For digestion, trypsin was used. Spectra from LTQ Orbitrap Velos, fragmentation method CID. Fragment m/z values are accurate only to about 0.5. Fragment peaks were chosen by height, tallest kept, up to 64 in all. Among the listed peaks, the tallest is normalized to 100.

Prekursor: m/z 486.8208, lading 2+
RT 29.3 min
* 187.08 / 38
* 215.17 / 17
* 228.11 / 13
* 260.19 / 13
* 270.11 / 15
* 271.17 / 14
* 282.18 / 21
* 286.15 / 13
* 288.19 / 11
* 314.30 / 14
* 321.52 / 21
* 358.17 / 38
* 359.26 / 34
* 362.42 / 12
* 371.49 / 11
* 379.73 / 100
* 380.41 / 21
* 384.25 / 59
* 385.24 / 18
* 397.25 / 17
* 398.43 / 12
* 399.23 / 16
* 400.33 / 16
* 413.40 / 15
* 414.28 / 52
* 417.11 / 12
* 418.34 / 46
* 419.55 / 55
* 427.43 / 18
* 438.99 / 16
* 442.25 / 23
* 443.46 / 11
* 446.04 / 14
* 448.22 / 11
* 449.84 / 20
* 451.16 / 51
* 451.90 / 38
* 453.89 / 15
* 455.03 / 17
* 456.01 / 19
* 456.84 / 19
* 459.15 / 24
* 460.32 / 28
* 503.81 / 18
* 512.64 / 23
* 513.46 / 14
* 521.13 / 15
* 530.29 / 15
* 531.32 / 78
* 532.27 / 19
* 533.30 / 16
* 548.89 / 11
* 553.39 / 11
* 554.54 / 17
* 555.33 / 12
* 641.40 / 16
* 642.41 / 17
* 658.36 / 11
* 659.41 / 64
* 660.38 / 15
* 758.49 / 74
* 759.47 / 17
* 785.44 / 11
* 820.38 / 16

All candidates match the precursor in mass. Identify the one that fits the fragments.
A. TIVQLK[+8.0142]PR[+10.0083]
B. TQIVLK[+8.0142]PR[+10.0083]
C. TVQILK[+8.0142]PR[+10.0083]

Pick A, TIVQLK[+8.0142]PR[+10.0083].

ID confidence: 99%
Annotation: y6^2 at 379.73; y4 at 531.32; y6 at 758.49; y5 at 659.41; y3 at 418.34; a2 at 187.08; b4 at 442.25; y2 at 282.18; y4 M+1 at 532.27; b2 at 215.17; y5-17 at 642.41; y6 M+1 at 759.47; y5 M+1 at 660.38; b3 at 314.30; a3 at 286.15